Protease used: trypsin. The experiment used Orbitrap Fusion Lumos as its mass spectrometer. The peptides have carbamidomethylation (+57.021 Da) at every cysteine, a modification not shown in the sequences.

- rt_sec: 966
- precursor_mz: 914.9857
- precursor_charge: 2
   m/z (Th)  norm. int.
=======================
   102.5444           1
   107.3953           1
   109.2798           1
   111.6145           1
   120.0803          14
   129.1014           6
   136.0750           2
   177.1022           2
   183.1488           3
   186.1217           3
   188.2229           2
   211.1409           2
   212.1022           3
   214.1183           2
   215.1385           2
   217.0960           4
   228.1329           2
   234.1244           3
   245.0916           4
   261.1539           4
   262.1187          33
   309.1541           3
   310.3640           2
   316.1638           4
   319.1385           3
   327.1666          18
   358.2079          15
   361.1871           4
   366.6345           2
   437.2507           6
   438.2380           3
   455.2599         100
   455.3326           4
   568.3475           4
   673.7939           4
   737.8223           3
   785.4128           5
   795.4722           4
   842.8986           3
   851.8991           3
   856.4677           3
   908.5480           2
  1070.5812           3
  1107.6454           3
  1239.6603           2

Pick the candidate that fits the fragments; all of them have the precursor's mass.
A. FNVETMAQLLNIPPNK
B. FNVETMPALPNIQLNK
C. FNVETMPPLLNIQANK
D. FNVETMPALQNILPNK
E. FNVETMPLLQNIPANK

A, that is, FNVETMAQLLNIPPNK.

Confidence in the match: confident, 99%
Marked peaks:
120.0803	Imm-F
129.1014	y1-H2O+
186.1217	int. NV-CO
212.1022	int. PN
214.1183	int. NV
228.1329	int. LN
234.1244	a2+
245.0916	b2-NH3+
261.1539	y2+
262.1187	b2+
309.1541	int. PPN
358.2079	y3+
361.1871	b3+
437.2507	y4-H2O+
438.2380	y4-NH3+
455.2599	y4+
568.3475	y5+
795.4722	y7+
908.5480	y8+
1107.6454	y10+